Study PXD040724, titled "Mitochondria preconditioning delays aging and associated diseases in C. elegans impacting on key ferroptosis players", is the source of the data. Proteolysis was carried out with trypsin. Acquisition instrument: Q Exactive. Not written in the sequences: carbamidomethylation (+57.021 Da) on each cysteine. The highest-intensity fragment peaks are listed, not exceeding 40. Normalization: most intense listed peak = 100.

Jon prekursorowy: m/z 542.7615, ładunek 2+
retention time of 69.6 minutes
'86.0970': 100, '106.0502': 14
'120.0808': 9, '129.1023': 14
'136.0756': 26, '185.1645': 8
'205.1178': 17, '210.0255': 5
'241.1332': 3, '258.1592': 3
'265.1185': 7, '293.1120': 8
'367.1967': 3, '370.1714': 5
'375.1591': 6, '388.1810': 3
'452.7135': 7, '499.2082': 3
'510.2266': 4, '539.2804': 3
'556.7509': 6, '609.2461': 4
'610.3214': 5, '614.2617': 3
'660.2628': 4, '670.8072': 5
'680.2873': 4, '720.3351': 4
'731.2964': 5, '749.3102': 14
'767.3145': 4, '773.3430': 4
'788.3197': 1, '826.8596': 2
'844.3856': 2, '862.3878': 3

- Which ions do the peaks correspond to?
  m/z 86.0970: L/I immonium
m/z 106.0502: y1
m/z 136.0756: Y immonium
m/z 205.1178: y2
m/z 265.1185: a2
m/z 293.1120: b2
m/z 609.2461: b6
m/z 680.2873: b7
m/z 749.3102: b8-H2O
m/z 767.3145: b8
m/z 862.3878: b9-H2O

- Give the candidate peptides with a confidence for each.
  #1 YESGTAASLVS	99%

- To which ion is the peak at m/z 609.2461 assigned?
  It is b6 at m/z 609.2461: the first 6 residues (YESGTA), charge 1+.

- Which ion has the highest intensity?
  The peak at m/z 86.0970 belongs to L/I immonium, i.e. the immonium ion of leucine or isoleucine.